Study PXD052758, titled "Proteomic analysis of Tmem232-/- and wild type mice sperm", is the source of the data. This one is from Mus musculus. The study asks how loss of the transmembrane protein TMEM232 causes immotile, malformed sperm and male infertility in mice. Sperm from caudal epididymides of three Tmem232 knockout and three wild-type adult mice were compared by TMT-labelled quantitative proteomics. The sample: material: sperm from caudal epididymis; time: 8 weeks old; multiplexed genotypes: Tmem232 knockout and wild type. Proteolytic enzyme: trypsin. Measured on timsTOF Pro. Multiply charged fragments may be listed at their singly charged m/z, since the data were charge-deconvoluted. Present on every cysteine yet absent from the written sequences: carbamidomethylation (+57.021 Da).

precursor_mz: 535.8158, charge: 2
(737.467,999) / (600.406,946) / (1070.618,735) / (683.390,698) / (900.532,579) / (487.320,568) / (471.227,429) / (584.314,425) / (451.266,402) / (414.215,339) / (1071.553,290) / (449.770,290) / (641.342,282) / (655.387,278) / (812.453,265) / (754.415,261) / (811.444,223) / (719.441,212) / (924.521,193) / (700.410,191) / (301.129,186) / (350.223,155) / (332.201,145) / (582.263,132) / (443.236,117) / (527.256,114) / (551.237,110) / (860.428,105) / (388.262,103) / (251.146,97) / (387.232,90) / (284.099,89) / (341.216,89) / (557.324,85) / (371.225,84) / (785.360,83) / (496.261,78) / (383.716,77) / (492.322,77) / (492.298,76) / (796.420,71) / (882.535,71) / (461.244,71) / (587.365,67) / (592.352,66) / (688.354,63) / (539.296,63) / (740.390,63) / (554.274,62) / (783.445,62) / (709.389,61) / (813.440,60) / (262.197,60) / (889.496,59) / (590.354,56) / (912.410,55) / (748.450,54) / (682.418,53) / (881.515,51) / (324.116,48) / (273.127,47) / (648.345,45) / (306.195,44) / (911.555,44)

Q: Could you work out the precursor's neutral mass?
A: 1069.617 Da, where the mass equals 2 times (m/z − 1.00728).

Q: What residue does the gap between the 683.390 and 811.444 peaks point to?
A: The two peaks differ by 128.054; this matches glutamine (Q), residue mass 128.059.

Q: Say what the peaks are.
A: 301.13 is internal-YH | 341.22 is internal-LVQ | 371.23 is y3-NH3 | 388.26 is y3 | 414.22 is internal-IYH | 443.24 is a4 | 471.23 is b4 | 487.32 is y4 | 584.31 is b5 | 600.41 is y5 | 655.39 is a6 | 683.39 is b6 | 737.47 is y6 | 783.45 is a7 | 811.44 is b7 | 900.53 is y7 | 924.52 is b8

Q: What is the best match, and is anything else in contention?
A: GIYHLVQIK, 99%

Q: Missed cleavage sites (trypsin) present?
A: No site was missed.

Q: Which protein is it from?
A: Chordin-like protein 2 (Chrdl2, Q8VEA6), residues 370 to 378.